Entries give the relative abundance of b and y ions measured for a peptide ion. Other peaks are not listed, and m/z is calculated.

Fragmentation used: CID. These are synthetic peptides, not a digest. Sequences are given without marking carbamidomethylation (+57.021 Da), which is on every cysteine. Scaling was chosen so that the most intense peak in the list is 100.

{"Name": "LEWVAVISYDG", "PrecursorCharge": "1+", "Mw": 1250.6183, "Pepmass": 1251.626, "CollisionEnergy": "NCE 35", "ions": [[429.213,3,"b3"],[441.162,1,"y4"],[528.282,3,"b4"],[554.246,8,"y5"],[599.319,13,"b5"],[653.314,13,"y6"],[698.387,72,"b6"],[724.351,7,"y7"],[811.471,100,"b7"],[823.420,3,"y8"],[898.503,33,"b8"],[1009.499,7,"y9"],[1061.567,53,"b9"],[1176.594,61,"b10"]]}

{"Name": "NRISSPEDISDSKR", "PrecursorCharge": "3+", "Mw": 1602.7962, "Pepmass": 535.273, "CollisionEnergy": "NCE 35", "ions": [[175.119,4,"y1"],[195.627,2,"y3(2+)"],[253.140,1,"y4(2+)"],[271.151,5,"b2"],[296.656,13,"y5(2+)"],[303.214,2,"y2"],[328.180,5,"b6(2+)"],[353.198,23,"y6(2+)"],[384.235,6,"b3"],[390.246,18,"y3"],[392.701,3,"b7(2+)"],[410.712,20,"y7(2+)"],[450.215,13,"b8(2+)"],[471.267,12,"b4"],[505.273,30,"y4"],[506.757,12,"b9(2+)"],[523.759,23,"y9(2+)"],[550.273,3,"b10(2+)"],[558.299,45,"b5"],[567.275,3,"y10(2+)"],[592.305,100,"y5"],[610.791,3,"y11(2+)"],[667.333,4,"y12(2+)"],[705.389,15,"y6"],[784.395,17,"b7"],[820.416,20,"y7"],[899.422,51,"b8"],[949.458,3,"y8"],[1012.506,5,"b9"],[1214.565,1,"b11"]]}

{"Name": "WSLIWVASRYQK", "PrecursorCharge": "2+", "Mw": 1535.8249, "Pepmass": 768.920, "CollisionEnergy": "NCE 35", "ions": [[274.119,4,"b2"],[275.171,3,"y2"],[387.203,12,"b3"],[438.235,8,"y3"],[500.287,15,"b4"],[519.280,4,"y8(2+)"],[550.306,1,"b9(2+)"],[575.822,11,"y9(2+)"],[594.336,9,"y4"],[632.364,27,"y10(2+)"],[675.880,5,"y11(2+)"],[681.368,30,"y5"],[686.366,8,"b5"],[695.867,5,"b11(2+)"],[752.405,75,"y6"],[785.434,6,"b6"],[851.473,59,"y7"],[856.472,5,"b7"],[943.504,2,"b8"],[1037.553,100,"y8"],[1099.605,14,"b9"],[1150.637,17,"y9"],[1262.668,14,"b10"],[1263.721,13,"y10"],[1350.753,2,"y11"],[1390.727,12,"b11"]]}

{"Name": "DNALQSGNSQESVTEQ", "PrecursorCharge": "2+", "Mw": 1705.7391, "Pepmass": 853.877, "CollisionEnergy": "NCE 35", "ions": [[276.119,3,"y2"],[301.114,24,"b3"],[377.167,61,"y3"],[414.198,28,"b4"],[476.235,9,"y4"],[542.257,39,"b5"],[563.267,30,"y5"],[629.289,15,"b6"],[686.310,7,"b7"],[692.310,27,"y6"],[800.353,28,"b8"],[820.368,20,"y7"],[887.385,9,"b9"],[907.400,39,"y8"],[1015.444,18,"b10"],[1021.443,11,"y9"],[1078.465,24,"y10"],[1144.487,44,"b11"],[1165.497,100,"y11"],[1231.519,11,"b12"],[1293.555,41,"y12"],[1330.587,80,"b13"],[1406.639,8,"y13"],[1431.635,22,"b14"],[1560.677,30,"b15"]]}

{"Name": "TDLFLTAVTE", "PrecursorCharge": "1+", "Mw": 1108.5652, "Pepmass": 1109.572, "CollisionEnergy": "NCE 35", "ions": [[520.261,2,"y5"],[590.318,5,"b5"],[633.345,3,"y6"],[691.366,7,"b6"],[762.403,29,"b7"],[780.414,2,"y7"],[861.472,100,"b8"],[962.519,40,"b9"]]}

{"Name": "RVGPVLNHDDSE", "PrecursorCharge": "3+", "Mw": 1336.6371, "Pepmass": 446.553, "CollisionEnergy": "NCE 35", "ions": [[148.060,13,"y1"],[205.629,4,"b4(2+)"],[235.092,13,"y2"],[255.163,8,"b5(2+)"],[311.705,21,"b6(2+)"],[313.198,6,"b3"],[358.628,3,"y6(2+)"],[368.727,8,"b7(2+)"],[410.251,3,"b4"],[415.170,13,"y7(2+)"],[437.256,39,"b8(2+)"],[465.146,1,"y4"],[494.770,4,"b9(2+)"],[509.319,20,"b5"],[552.283,92,"b10(2+)"],[595.799,100,"b11(2+)"],[602.205,3,"y5"],[622.404,3,"b6"],[716.248,6,"y6"],[829.332,4,"y7"]]}

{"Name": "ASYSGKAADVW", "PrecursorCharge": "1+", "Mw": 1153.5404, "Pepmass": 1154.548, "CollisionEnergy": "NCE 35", "ions": [[409.172,1,"b4"],[594.288,13,"b6"],[665.325,20,"b7"],[689.362,3,"y6"],[736.362,24,"b8"],[746.383,6,"y7"],[833.415,14,"y8"],[851.389,45,"b9"],[950.458,100,"b10"],[996.479,4,"y9"],[1083.510,1,"y10"]]}

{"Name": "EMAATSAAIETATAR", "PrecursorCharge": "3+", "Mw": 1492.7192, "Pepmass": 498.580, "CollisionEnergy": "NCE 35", "ions": [[175.119,33,"y1"],[246.156,17,"y2"],[324.669,17,"y6(2+)"],[347.204,67,"y3"],[381.211,17,"y7(2+)"],[416.730,50,"y8(2+)"],[418.241,67,"y4"],[452.248,33,"y9(2+)"],[519.289,100,"y5"],[546.288,100,"y11(2+)"],[617.325,17,"y13(2+)"],[648.331,83,"y6"],[733.319,33,"b8"]]}

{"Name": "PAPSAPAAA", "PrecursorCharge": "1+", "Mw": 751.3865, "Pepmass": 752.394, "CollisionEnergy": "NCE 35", "ions": [[329.182,24,"y4"],[353.182,2,"b4"],[400.219,7,"y5"],[424.219,37,"b5"],[521.272,3,"b6"],[584.304,100,"y7"],[592.309,11,"b7"],[655.341,4,"y8"],[663.346,42,"b8"]]}